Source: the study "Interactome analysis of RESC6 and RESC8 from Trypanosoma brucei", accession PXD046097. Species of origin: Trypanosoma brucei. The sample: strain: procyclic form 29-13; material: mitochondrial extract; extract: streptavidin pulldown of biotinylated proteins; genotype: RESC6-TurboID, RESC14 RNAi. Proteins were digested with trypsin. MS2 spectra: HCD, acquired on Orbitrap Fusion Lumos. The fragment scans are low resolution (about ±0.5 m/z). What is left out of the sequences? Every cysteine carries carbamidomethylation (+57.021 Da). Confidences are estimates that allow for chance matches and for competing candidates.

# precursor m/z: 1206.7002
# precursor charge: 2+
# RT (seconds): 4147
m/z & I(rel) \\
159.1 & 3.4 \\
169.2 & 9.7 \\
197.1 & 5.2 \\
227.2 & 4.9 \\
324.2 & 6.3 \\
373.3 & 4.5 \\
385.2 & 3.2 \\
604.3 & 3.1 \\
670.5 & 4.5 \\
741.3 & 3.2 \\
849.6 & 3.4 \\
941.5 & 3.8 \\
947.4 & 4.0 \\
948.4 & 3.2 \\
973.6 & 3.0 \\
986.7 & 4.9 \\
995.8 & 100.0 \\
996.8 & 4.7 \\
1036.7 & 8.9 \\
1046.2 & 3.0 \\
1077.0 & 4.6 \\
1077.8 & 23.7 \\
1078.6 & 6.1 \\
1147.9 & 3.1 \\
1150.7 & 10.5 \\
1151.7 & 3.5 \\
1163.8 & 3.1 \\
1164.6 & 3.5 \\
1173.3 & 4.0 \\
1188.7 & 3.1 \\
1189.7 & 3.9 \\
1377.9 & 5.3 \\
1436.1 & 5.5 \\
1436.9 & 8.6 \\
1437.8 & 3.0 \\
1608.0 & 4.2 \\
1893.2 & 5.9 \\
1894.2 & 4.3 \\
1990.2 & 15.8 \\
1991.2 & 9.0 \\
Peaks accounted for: y3 +PTR at 373.3 | y10 at 1036.7 | y11 +N at 1150.7 | y14 +GAV at 1377.9 | y16 +TE at 1608.0 | y19 +PST at 1893.2 | y20 +P at 1990.2 | y20(2+) at 995.8 | b2 +IL at 227.2 | b3 +P at 324.2 | b12 at 1163.8 | y20-H2O(2+) at 986.7 | y11+i at 1151.7 | y19+i at 1894.2 | y20+i at 1991.2
Ranking:
* ILPVPPSTTEGAVNPAVLAIVPTR [highly likely, 90%]
Error: +2.9 ppm
Share of listed intensity explained: 60%
Bond coverage: 10 of 23
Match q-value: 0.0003
Species: Trypanosoma brucei